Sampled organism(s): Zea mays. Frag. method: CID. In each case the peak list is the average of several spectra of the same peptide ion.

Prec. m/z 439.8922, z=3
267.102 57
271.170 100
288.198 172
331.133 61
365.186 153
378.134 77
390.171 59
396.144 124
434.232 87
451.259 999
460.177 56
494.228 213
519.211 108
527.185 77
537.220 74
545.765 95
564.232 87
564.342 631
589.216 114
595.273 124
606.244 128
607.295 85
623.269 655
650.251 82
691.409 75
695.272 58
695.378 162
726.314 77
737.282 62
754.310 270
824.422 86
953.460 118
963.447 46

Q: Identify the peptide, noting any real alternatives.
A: NIHEEMLYLR [confident]

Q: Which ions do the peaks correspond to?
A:
* 267.102 = int. HE
* 271.170 = y2-NH3
* 288.198 = y2
* 365.186 = b3
* 378.134 = int. HEE-H2O
* 396.144 = int. HEE
* 434.232 = y3-NH3
* 451.259 = y3
* 494.228 = b4
* 527.185 = int. HEEM
* 545.765 = y8 2+
* 564.342 = y4
* 595.273 = a5
* 606.244 = b5-NH3
* 623.269 = b5
* 695.378 = y5
* 726.314 = a6
* 737.282 = b6-NH3
* 754.310 = b6
* 824.422 = y6
* 953.460 = y7

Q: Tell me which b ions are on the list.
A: b3, b4, b5 and b6.